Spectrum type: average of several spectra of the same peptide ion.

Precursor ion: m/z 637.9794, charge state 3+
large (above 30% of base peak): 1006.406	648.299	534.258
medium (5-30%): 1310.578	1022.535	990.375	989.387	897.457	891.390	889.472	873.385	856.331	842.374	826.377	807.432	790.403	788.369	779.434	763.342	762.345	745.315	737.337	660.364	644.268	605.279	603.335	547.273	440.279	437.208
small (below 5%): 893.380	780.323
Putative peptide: LVLNYGFVDENNPFDR [99%]
Formula: C87H126N22O27
Stretches of unproven order: L1-N4, F14-R16
Peak labels: 437.208 -> y3; 440.279 -> b4; 534.258 -> y4; 603.335 -> b5; 648.299 -> y5; 660.364 -> b6; 745.315 -> y6-NH3; 762.345 -> y6; 779.434 -> a7; 790.403 -> b7-NH3; 807.432 -> b7; 873.385 -> y7-H2O; 889.472 -> b8-NH3; 891.390 -> y7; 989.387 -> y8-NH3; 990.375 -> y8-NH3 iso1; 1006.406 -> y8

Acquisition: Sample source (organism): Zea mays. How were the ions fragmented? By CID.